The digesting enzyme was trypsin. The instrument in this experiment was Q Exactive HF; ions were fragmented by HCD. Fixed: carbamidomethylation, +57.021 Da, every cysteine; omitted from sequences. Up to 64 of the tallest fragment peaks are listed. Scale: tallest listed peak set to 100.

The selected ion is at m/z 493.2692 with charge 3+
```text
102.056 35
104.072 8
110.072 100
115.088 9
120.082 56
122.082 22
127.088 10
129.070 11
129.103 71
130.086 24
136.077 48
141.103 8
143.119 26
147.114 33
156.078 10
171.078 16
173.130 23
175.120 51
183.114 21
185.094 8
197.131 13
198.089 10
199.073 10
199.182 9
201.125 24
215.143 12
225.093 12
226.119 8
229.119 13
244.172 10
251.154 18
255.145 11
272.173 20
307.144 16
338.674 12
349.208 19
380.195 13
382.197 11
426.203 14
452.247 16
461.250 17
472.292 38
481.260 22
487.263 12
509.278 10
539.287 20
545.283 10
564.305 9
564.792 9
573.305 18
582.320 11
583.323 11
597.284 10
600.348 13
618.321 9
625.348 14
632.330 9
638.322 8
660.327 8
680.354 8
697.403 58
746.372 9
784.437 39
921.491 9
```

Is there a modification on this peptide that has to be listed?
No, none.

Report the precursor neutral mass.
Applying (m/z − 1.00728) × 3 yields 1476.786 Da.

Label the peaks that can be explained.
102.056 imm. E, 110.072 imm. H, 173.130 internal-SL-CO, 175.120 y1, 183.114 internal-SL-H2O, 185.094 internal-SP, 198.089 b2-H2O, 199.073 b2-NH3, 201.125 internal-SL, 226.119 internal-PQ, 229.119 internal-VE, 251.154 internal-LH, 255.145 y2-NH3, 272.173 y2, 338.674 b6-H2O++, 349.208 y6++, 380.195 internal-ELH, 382.197 b7-H2O++, 426.203 b4-H2O, 452.247 y8-H2O++, 461.250 y8++, 472.292 y4, 487.263 parent-H2O+++, 509.278 y9-NH3++, 539.287 b5-H2O, 573.305 y10-H2O++, 582.320 y10++, 583.323 y5-NH3, 600.348 y5, 697.403 y6, 784.437 y7, 921.491 y8

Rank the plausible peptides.
QSVELHSPQSLPR
P(correct): 0.99

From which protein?
Aquaporin-2 (AQP2, P41181), residues 255 to 267.

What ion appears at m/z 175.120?
Peak m/z 175.120 -> y1: the last residue (R), charge 1+.

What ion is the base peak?
The ion imm. H gives the peak at m/z 110.072; it corresponds to the immonium ion of histidine.

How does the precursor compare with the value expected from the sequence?
+11.7 ppm, based on a calculated m/z of 493.2634.